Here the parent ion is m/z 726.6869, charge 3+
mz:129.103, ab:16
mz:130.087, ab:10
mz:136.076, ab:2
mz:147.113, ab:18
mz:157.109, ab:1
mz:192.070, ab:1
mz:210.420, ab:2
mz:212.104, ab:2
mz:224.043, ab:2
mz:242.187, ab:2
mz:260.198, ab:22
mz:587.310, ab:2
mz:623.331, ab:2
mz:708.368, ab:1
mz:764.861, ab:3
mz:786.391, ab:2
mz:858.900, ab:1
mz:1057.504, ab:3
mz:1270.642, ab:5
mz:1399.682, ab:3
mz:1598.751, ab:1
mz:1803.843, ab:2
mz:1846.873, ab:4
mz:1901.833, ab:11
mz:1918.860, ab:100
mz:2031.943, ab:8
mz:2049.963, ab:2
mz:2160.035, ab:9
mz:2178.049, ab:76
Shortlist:
* RYGFVYVNRDEESTSDLK | 99%
Modified residues: none
Calculated mass: 2177.0389 Da
Explained intensity: 90%
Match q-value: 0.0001
Organism: Bacillus subtilis
Precursor neutral mass: 2177.039 Da
Stretches of unproven order: R1-V5, V7-D10, S13-T14
Labelled peaks:
mz:129.103, ab:16, ann:y1-H2O
mz:130.087, ab:10, ann:y1-NH3
mz:136.076, ab:2, ann:imm(Y)
mz:147.113, ab:18, ann:y1
mz:157.109, ab:1, ann:unassigned
mz:192.070, ab:1, ann:unassigned
mz:210.420, ab:2, ann:unassigned
mz:212.104, ab:2, ann:unassigned
mz:224.043, ab:2, ann:unassigned
mz:242.187, ab:2, ann:y2-H2O
mz:260.198, ab:22, ann:y2
mz:587.310, ab:2, ann:unassigned
mz:623.331, ab:2, ann:b5
mz:708.368, ab:1, ann:unassigned
mz:764.861, ab:3, ann:b12++
mz:786.391, ab:2, ann:b6
mz:858.900, ab:1, ann:b14++
mz:1057.504, ab:3, ann:unassigned
mz:1270.642, ab:5, ann:b10
mz:1399.682, ab:3, ann:b11
mz:1598.751, ab:1, ann:b13-NH3
mz:1803.843, ab:2, ann:b15
mz:1846.873, ab:4, ann:unassigned
mz:1901.833, ab:11, ann:b16-NH3
mz:1918.860, ab:100, ann:b16
mz:2031.943, ab:8, ann:b17
mz:2049.963, ab:2, ann:unassigned
mz:2160.035, ab:9, ann:unassigned
mz:2178.049, ab:76, ann:parent

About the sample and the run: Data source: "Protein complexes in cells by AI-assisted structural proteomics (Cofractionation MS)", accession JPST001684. In terms of species, the sample is from Bacillus subtilis subsp. subtilis str. 168. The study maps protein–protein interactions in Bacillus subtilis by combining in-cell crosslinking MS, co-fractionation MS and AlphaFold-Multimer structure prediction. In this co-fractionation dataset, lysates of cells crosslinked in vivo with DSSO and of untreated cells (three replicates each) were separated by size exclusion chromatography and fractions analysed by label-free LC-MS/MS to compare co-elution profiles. Experimental condition: strain: 168. Digest: trypsin. The instrument was Q Exactive.